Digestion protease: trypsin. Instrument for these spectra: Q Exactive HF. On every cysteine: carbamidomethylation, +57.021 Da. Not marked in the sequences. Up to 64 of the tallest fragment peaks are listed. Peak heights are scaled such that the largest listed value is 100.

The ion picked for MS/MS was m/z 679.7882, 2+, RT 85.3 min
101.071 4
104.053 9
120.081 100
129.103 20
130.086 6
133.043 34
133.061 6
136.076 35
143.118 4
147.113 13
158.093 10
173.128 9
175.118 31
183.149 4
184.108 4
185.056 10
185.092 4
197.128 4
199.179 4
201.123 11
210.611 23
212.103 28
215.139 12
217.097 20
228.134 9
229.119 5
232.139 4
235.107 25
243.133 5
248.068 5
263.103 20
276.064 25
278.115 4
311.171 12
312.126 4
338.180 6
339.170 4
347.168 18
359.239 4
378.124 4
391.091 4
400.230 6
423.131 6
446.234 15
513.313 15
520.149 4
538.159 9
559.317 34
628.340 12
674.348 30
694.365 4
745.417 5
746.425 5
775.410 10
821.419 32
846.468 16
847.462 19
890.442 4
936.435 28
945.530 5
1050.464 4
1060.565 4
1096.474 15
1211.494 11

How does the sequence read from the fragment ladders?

Precursor m/z 679.7882 at 2+ works out to 1357.562 Da neutral mass.

With water plus a proton (19.018) as the starting point, the y ladder from the C-terminus reads:
y1 175.118: +156.100 = R
y2 232.139: +57.021 = G
y3 347.168: +115.029 = maybe D
y4 446.234: +99.066 = V
y5 559.317: +113.083 = L/I
y6 674.348: +115.031 = D
y7 821.419: +147.071 = F
y8 936.435: +115.016 = D
y9 1096.474: +160.039 = C(+57.02)
y10 1211.494: +115.020 = D
Step from the final y ion to the whole peptide (MH+): 147.08 = F

The b series is read from the N-terminus and starts from a proton (1.007):
b2 263.103: +262.096 = possibly D + F, or M + M (order not shown)
b3 423.131: +160.028 = C(+57.02)
b4 538.159: +115.028 = D

These steps get as far as FDCDFDLV[115.029]GR, leaving the gaps open. Any L could be I.

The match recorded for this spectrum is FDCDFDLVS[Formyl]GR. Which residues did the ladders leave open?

- S[Formyl]: calculated 115.027, observed 115.029
Its calculated mass is 1357.561 Da, and the precursor gives 1357.562.

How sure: fairly high
Annotated peaks: 120.081 (immonium F) | 133.043 (immonium C(cam)) | 158.093 (y1-NH3) | 175.118 (y1) | 201.123 (int DL-CO) | 229.119 (int DL) | 232.139 (y2) | 235.107 (a2) | 248.068 (int DC-CO) | 263.103 (b2) | 276.064 (int DC) | 347.168 (y3) | 378.124 (int DFD) | 391.091 (int DCD) | 423.131 (b3) | 446.234 (y4) | 520.149 (b4-H2O) | 538.159 (b4) | 559.317 (y5) | 674.348 (y6) | 821.419 (y7) | 936.435 (y8) | 1096.474 (y9) | 1211.494 (y10)